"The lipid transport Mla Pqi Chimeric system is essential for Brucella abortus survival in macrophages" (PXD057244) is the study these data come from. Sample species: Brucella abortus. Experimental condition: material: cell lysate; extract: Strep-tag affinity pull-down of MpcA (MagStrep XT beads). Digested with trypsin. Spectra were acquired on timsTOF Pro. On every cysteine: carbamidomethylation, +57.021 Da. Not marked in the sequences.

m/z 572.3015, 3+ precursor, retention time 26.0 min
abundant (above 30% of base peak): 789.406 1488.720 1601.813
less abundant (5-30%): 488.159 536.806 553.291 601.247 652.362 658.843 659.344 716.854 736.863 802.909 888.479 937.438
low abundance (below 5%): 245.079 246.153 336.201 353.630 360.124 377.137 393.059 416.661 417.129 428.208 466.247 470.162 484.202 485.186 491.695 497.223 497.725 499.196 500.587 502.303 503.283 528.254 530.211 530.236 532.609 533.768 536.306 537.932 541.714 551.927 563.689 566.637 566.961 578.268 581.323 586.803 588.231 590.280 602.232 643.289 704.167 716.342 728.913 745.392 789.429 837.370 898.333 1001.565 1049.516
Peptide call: IIGDEDALVHVSGHPR
Reliability: 0.99
Modified residues: none
Formula: C74H119N23O24
Theoretical neutral mass: 1713.8798 Da
Precursor mass error: +1.7 ppm
Explained intensity: 57%
Bonds covered: 11 of 15
Taxon: Brucella abortus
Stretches of unproven order: E5-D6, G13-R16
Fragment matches: 466.247 [y4], 553.291 [y5], 652.362 [y6], 789.406 [y7], 888.479 [y8], 1001.565 [y9], 536.806 [y10^2], 658.843 [y12^2], 716.342 [y13^2], 1488.720 [y14], 1601.813 [y15], 643.289 [b6], 245.079 [DE internal], 336.201 [VHV internal], 659.344 [y12^2 isotope]